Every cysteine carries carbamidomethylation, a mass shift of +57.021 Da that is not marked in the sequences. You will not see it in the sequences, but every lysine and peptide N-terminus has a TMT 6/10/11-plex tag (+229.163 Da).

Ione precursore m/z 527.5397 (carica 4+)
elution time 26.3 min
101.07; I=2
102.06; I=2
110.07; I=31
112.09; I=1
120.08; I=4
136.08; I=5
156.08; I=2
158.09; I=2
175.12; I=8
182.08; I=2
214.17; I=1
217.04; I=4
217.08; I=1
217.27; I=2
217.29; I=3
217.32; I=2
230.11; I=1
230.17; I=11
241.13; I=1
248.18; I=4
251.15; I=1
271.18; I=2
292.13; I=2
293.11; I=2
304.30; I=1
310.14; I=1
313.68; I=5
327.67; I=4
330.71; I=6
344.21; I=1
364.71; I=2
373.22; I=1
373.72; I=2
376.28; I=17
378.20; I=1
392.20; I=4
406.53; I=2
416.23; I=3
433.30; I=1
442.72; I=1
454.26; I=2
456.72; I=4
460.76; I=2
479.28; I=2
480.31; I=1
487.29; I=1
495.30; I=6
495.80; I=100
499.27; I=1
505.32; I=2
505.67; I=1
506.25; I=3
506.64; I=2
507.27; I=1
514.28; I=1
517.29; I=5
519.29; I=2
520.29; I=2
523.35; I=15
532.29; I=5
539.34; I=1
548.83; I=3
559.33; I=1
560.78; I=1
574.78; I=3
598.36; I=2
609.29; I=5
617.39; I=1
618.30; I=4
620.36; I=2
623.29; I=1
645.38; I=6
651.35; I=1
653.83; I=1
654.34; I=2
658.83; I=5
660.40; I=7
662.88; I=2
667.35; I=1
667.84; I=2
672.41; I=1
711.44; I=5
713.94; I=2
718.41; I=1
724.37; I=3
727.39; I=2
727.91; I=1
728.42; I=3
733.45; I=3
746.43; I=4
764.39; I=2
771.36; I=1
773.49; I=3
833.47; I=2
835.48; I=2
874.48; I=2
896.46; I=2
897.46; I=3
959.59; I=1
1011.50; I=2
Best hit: GETHEEVHSVLHFK
Certainty: very strong, 99%
Also possible: nothing close
Mods: only the fixed ones | Formula: C89[13C]8H149N23[15N]2O27 | Theoretical neutral mass: 2106.1264 Da | Mass error: +1.6 ppm | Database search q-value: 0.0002 | Source protein: Heparin cofactor 2 (Serpind1, Q64268) | Residues: 151-164 | Order not fixed by the main ion series: G1-E2
Fragment ions: 376.28 is y_1 | 523.35 is y_2 | 660.40 is y_3 | 330.71 is y_3^2 | 773.49 is y_4 | 959.59 is y_6 | 548.83 is y_7^2 | 598.36 is y_8^2 | 662.88 is y_9^2 | 416.23 is b_2 | 517.29 is b_3 | 654.34 is b_4 | 327.67 is b_4^2 | 392.20 is b_5^2 | 456.72 is b_6^2 | 1011.50 is b_7 | 506.25 is b_7^2 | 574.78 is b_8^2 | 618.30 is b_9^2 | 667.84 is b_10^2 | 724.37 is b_11^2 | 499.27 is b_3-H2O | 609.29 is b_9-H2O^2 | 658.83 is b_10-H2O^2 | 102.06 is imm(E) | 110.07 is imm(H) | 120.08 is imm(F) | 230.17 is whole tag

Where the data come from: The sample comes from Rattus norvegicus. The peptides result from digestion with trypsin. MS/MS on Q Exactive HF, fragmentation by HCD.